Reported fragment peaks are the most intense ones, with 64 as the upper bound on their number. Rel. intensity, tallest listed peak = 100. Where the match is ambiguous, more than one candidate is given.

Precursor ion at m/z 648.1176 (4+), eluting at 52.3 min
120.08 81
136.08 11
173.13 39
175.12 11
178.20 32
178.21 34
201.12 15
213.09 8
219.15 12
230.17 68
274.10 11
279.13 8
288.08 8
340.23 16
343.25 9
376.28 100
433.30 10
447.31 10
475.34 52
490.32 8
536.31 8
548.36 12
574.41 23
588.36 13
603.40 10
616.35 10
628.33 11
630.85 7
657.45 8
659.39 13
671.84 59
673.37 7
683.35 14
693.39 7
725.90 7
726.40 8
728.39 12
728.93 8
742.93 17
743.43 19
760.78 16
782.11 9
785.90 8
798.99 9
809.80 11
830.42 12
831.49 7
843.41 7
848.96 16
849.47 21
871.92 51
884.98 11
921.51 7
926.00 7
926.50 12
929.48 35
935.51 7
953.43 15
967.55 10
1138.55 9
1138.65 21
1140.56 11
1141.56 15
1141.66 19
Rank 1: VFGIRPGSDPTK(tmt)PDATM(ox)VVK(tmt) (high, 90%)
PTMs: a TMT 6/10/11-plex tag on K12, oxidation on M17 and a TMT 6/10/11-plex tag on K20
Theoretical neutral mass: 2588.4402 Da
Precursor error: +0.4 ppm
Source protein: Inter-alpha-trypsin inhibitor heavy chain H3 (Itih3, Q61704)
Protein positions: 820-839
Organism: Mus musculus
Stretches of unproven order: V1-D9, P10-K12, P13-D14, A15-M17
Assignments:
120.08 81 immonium F
136.08 11 ?
173.13 39 ?
175.12 11 ?
178.20 32 ?
178.21 34 ?
201.12 15 ?
213.09 8 ?
219.15 12 a2
230.17 68 cleaved tag
274.10 11 ?
279.13 8 ?
288.08 8 ?
340.23 16 ?
343.25 9 ?
376.28 100 y1
433.30 10 ?
447.31 10 ?
475.34 52 y2
490.32 8 ?
536.31 8 ?
548.36 12 ?
574.41 23 y3
588.36 13 ?
603.40 10 ?
616.35 10 ?
628.33 11 ?
630.85 7 ?
657.45 8 y4-CH4SO
659.39 13 ?
671.84 59 ?
673.37 7 ?
683.35 14 ?
693.39 7 ?
725.90 7 ?
726.40 8 ?
728.39 12 ?
728.93 8 ?
742.93 17 b12²⁺
743.43 19 b12²⁺ iso1
760.78 16 ?
782.11 9 ?
785.90 8 ?
798.99 9 ?
809.80 11 ?
830.42 12 ?
831.49 7 ?
843.41 7 ?
848.96 16 b14²⁺
849.47 21 b14²⁺ iso1
871.92 51 ?
884.98 11 ?
921.51 7 ?
926.00 7 b16-H2O²⁺
926.50 12 b16-H2O²⁺ iso1
929.48 35 b9
935.51 7 ?
953.43 15 ?
967.55 10 ?
1138.55 9 ?
1138.65 21 ?
1140.56 11 ?
1141.56 15 ?
1141.66 19 ?

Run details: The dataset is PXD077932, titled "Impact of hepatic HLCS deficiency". Biological source: Mus musculus. Study of how liver-specific loss of the biotin ligase Hlcs, which removes all biotin-dependent carboxylation, changes the liver proteome. Livers of 24 h fasted Hlcs floxed mice injected with eGFP (control) or iCre virus were pooled in one TMT 10-plex set and fractionated into 24 fractions. Recorded for this sample: run type: fraction series; material: liver; genotype: Hlcs floxed; time: 24 h fasted; tmt mix: eGFP-injected control and iCre-injected Hlcs liver knockout; fraction: 8. Enzyme: trypsin. Instrument: Orbitrap Fusion Lumos (fragmentation by HCD).